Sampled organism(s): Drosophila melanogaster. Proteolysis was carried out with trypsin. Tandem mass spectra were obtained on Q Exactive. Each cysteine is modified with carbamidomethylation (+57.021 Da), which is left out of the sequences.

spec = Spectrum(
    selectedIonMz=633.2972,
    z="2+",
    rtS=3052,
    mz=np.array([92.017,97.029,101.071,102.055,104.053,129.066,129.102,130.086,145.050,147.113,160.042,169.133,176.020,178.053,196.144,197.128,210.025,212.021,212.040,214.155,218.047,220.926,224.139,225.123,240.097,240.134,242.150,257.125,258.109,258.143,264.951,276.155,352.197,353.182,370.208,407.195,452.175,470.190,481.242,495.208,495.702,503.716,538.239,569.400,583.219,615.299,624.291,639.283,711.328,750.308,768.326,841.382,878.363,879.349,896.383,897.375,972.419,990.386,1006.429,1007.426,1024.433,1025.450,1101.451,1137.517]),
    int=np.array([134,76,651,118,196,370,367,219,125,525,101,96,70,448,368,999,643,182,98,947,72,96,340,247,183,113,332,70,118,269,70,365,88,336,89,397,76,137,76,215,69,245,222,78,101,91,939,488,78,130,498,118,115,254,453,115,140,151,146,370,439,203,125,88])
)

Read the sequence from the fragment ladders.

The precursor has m/z 633.2972 and charge 2+, which gives a neutral mass of 1264.580 Da.

Reading from the C-terminal end, the y series starts at water plus a proton (19.018):
y1 147.113: +128.095 = K
y2 276.155: +129.042 = E
y3 407.195: +131.040 = M
y4 538.239: +131.044 = M
y5 639.283: +101.044 = T
y6 768.326: +129.043 = E
y7 896.383: +128.057 = Q
y8 1024.433: +128.050 = Q
y9 1137.517: +113.084 = L/I
MH+ exceeds the last y ion by 128.07, corresponding to Q

Take a proton (1.007) as the start and read the b series from the N-terminus:
b2 242.150: +241.143 = a gap that fits L/I + Q (order open)
b3 370.208: +128.058 = Q

Calculated mass 1264.579 Da; matched peptide QIQQETMMEK. The masses do not tell L from I, so that choice is not read from the ladders.

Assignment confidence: 0.99
Fragment ions:
m/z 101.071: a1
m/z 102.055: Imm-E
m/z 104.053: Imm-M
m/z 129.102: y1-H2O
m/z 130.086: y1-NH3
m/z 147.113: y1
m/z 214.155: a2
m/z 224.139: b2-H2O
m/z 225.123: b2-NH3
m/z 240.097: internal QE-H2O
m/z 242.150: b2
m/z 257.125: internal QQ
m/z 258.109: internal QE
m/z 258.143: y2-H2O
m/z 276.155: y2
m/z 352.197: b3-H2O
m/z 353.182: b3-NH3
m/z 370.208: b3
m/z 407.195: y3
m/z 481.242: b4-NH3
m/z 503.716: y8-H2O^2
m/z 538.239: y4
m/z 624.291: precursor-H2O^2
m/z 639.283: y5
m/z 711.328: b6-NH3
m/z 750.308: y6-H2O
m/z 768.326: y6
m/z 841.382: b7-H2O
m/z 879.349: y7-NH3
m/z 896.383: y7
m/z 972.419: b8-H2O
m/z 1006.429: y8-H2O
m/z 1024.433: y8
m/z 1137.517: y9